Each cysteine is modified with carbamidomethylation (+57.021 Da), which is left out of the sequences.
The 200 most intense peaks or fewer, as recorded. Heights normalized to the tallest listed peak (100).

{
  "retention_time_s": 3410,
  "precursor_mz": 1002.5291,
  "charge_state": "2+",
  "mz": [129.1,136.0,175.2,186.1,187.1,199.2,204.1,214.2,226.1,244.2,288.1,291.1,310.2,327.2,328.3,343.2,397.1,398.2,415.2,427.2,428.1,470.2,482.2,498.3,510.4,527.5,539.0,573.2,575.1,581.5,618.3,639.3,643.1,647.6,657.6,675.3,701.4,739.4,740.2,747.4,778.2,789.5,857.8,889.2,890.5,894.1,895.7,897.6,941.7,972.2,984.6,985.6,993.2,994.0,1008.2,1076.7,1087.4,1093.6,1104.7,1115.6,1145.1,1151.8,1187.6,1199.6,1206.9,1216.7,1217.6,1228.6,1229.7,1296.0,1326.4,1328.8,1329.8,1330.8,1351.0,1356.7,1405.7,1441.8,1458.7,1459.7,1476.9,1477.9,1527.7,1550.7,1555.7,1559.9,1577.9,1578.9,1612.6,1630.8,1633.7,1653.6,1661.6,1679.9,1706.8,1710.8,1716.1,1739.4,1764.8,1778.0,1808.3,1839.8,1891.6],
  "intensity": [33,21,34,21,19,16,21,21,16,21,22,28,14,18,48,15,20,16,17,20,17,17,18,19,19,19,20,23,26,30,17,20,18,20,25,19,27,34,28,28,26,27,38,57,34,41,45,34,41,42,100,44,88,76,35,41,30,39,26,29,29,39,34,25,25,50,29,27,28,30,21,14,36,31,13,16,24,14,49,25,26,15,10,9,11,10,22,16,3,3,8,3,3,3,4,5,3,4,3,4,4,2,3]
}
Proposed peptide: NVNVTFLTTSSTHNSILR
Posterior probability: 99%
Modified residues: none
Precursor mass error: +0.0 ppm
Explained intensity: 25%
Bond coverage: 10 of 17
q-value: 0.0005
Precursor neutral mass: 2003.044 Da
Stretches of unproven order: N1-V2, T9-T12, H13-I16
Fragment ions: 175.2 -> y1 | 288.1 -> y2 | 739.4 -> y6 | 1115.6 -> y10 | 1216.7 -> y11 | 1329.8 -> y12 | 1476.9 -> y13 | 1577.9 -> y14 | 789.5 -> y14++ | 214.2 -> b2 | 328.3 -> b3 | 427.2 -> b4 | 675.3 -> b6 | 1559.9 -> y14-H2O | 310.2 -> b3-H2O | 510.4 -> b5-H2O | 186.1 -> a2 | 993.2 -> precursor-H2O++ | 1217.6 -> y11 isotope | 1330.8 -> y12 isotope | 1477.9 -> y13 isotope | 1578.9 -> y14 isotope

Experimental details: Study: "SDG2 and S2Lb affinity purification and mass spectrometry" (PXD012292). organism=Arabidopsis thaliana. Conditions of this sample: material: seedlings; time: 10 days old. The proteins underwent trypsin digestion. Data acquired on Orbitrap Fusion. Fragments were measured at unit resolution, so match them within 0.5 m/z.